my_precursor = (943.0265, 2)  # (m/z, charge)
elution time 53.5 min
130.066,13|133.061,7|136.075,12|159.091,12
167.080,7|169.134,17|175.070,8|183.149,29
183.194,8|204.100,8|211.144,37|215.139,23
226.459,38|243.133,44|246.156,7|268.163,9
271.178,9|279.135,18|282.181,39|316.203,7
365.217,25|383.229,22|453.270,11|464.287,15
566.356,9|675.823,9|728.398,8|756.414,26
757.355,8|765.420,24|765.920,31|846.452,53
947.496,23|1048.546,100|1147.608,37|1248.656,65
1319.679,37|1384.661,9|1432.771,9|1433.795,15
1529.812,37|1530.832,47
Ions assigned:
246.156,y2
846.452,y7
947.496,y8
1048.546,y9
1147.608,y10
1248.656,y11
1319.679,y12
1432.771,y13
1529.812,y14
765.420,y14++
243.133,b2
453.270,b4
566.356,b5
756.414,y14-H2O++
215.139,a2
183.149,internal LP-CO
211.144,internal LP
282.181,internal PLA
383.229,internal PLAT
765.920,y14++ iso1
ID: EILPLATVTTPNLFEAR (0.99)
Chemical formula: C86H141N21O26
Monoisotopic mass: 1884.0357 Da
Precursor mass error: +1.5 ppm
Explained intensity: 68%
Backbone bonds with an ion: 10 of 16
Measured neutral mass: 1884.038 Da
Residues the ladder does not order: E1-I2, P11-E15, A16-R17

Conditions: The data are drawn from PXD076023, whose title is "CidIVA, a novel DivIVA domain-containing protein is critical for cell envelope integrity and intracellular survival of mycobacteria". The study examines the function of DivIVA-domain proteins of Mycobacterium smegmatis, here the interaction partners of Msm5083 in lipid biogenesis. Anti-FLAG immunoprecipitates from a strain expressing 3XFLAG-tagged Msm5083 and from a control strain carrying the empty 3XFLAG vector, both grown 12 h, were compared in four biological replicates each. Recorded for this sample: organism: Mycobacterium smegmatis; material: cell lysate immunoprecipitate; treatment: anti-FLAG pull-down; time: 12 h growth. Cleavage enzyme: trypsin. MS/MS on orbitrap, fragmentation by HCD.